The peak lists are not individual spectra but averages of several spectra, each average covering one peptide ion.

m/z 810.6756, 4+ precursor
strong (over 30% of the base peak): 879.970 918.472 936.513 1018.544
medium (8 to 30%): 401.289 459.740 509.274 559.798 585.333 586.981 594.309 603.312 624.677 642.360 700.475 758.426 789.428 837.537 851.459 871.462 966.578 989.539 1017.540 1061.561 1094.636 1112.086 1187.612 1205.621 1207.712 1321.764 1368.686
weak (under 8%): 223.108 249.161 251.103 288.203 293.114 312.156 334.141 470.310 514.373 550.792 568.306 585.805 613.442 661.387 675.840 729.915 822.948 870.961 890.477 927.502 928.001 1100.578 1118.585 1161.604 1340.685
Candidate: VRLTN[+0.9840]GFEVTSYIGGEGHNLQEHSVILIR
How sure: 99%
Also possible: none found
Calculated monoisotopic mass: 3238.6735 Da | Explained intensity: 92% | Bonds covered: 24 of 28 | Protein: Small ribosomal subunit protein uS12 (rpsL, P0A7S3) | Protein positions: 55-83 | Protein's organism: Escherichia coli | Stretches of unproven order: V1-T4, I28-R29
Fragment assignments: 223.108 -> int SY-CO, 251.103 -> int SY, 288.203 -> y_2, 334.141 -> int GFE, 401.289 -> y_3, 459.740 -> b_8++, 470.310 -> b_4, 509.274 -> b_9++, 514.373 -> y_4, 550.792 -> b_10-H2O++, 559.798 -> b_10++, 568.306 -> b_5-NH3, 585.333 -> b_5, 586.981 -> y_16+++, 594.309 -> b_11-H2O++, 603.312 -> b_11++, 613.442 -> y_5, 624.677 -> y_17+++, 642.360 -> b_6, 661.387 -> y_11++, 675.840 -> b_12-H2O++, 700.475 -> y_6, 729.915 -> y_12++, 758.426 -> y_13++, 789.428 -> b_7, 822.948 -> y_14++, 837.537 -> y_7, 851.459 -> y_15++, 870.961 -> y_16-H2O++, 871.462 -> y_16-NH3++, 879.970 -> y_16++, 890.477 -> a_8, 918.472 -> b_8, 927.502 -> y_17-H2O++, 928.001 -> y_17-NH3++, 936.513 -> y_17++, 966.578 -> y_8, 989.539 -> a_9, 1017.540 -> b_9, 1061.561 -> y_19++, 1094.636 -> y_9, 1100.578 -> b_10-H2O, 1112.086 -> y_20++, 1118.585 -> b_10, 1187.612 -> b_11-H2O, 1205.621 -> b_11, 1207.712 -> y_10, 1321.764 -> y_11, 1340.685 -> a_12, 1368.686 -> b_12

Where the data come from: The sample originates from Escherichia coli. The fragmentation method was HCD.